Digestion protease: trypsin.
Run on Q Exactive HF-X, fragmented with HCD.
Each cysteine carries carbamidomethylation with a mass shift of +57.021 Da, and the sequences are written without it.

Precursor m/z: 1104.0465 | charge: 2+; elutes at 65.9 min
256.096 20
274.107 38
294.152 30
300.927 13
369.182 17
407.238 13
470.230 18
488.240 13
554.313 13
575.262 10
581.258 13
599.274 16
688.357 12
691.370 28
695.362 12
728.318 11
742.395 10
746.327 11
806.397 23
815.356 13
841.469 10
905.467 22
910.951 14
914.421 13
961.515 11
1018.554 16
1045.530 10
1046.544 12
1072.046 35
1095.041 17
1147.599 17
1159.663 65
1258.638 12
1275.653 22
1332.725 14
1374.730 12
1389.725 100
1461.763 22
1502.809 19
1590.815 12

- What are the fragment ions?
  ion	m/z
y2+	294.152
y3+	407.238
y4+	554.313
y5+	691.370
y6+	806.397
y7+	905.467
y8+	1018.554
y9+	1147.599
y10+	1275.653
y11+	1374.730
y12+	1461.763
y13+	1590.815
y15++	910.951
b3+	274.107
b5+	488.240
b7+	746.327
y6-CH4SO+	742.395
y7-CH4SO+	841.469
y10-NH3+	1258.638
b3-H2O+	256.096
b4-H2O+	369.182
b5-H2O+	470.230
b6-H2O+	599.274
b7-H2O+	728.318
b8-H2O+	815.356
b9-H2O+	914.421
prec-CH4SO++	1072.046
prec-H2O++	1095.041

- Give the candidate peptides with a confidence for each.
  {"N[Deamidated]GTLTEESVQEIVDHFIM[Oxidation]K": "very strong, 99%"}